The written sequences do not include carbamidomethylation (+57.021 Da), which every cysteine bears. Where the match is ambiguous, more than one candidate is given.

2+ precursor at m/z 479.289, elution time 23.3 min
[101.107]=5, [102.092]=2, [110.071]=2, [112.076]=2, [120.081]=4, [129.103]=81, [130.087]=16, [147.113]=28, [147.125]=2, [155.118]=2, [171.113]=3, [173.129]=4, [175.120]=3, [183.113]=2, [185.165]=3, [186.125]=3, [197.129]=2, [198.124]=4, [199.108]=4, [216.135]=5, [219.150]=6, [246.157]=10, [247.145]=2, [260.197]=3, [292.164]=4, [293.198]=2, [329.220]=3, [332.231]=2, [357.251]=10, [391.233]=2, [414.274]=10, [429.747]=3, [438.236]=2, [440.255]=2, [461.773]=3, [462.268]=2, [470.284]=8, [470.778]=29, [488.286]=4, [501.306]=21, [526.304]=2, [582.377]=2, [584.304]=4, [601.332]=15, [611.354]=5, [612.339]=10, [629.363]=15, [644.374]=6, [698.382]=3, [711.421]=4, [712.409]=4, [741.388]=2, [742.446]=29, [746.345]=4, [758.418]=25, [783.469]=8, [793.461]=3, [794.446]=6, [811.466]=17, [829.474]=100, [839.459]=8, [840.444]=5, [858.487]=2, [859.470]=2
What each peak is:
ion	m/z
y1 +K	147.113
y2 +L	260.197
y3 +P	357.251
y4 +G	414.274
y5 +S	501.306
y6 +Q	629.363
y7 +I	742.446
y8 +S	829.474
b2 +KS	216.135
b3 +I	329.220
b6 +QSG	601.332
b7 +P	698.382
b8 +L	811.466
y1-H2O	129.103
y1-NH3	130.087
y6-H2O	611.354
y6-NH3	612.339
b2-H2O	198.124
b2-NH3	199.108
b4-NH3	440.255
b5-H2O	526.304
b6-NH3	584.304
b6-H2O++	292.164
b8-H2O	793.461
b8-NH3	794.446
a1	101.107
a8	783.469
precursor-H2O++	470.284
precursor-NH3++	470.778
First choice: KSIQSGPLK [secure]
Modifications: none
Formula: C42H76N12O13
Calculated mass: 956.5655 Da
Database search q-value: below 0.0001
Source protein: MICOS complex subunit MIC60 (IMMT, Q16891)
Species: Homo sapiens
Order not fixed by the main ion series: none
Probable co-eluting peptide: VFEHIGKK, charge 2, m/z 479.28; its peaks: b2 247.145, y3 332.231, y5 582.377, y6 711.421, y7 858.487

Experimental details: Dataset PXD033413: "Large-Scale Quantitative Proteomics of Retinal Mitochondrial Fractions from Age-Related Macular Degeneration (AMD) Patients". Biological source: Homo sapiens. Sample details: material: retinal pigment epithelium, organelle-enriched fraction; clinical group: early AMD (Minnesota Grading System stage 2). Proteins were proteolysed with trypsin. Mass spectrometer used: Orbitrap Fusion Lumos.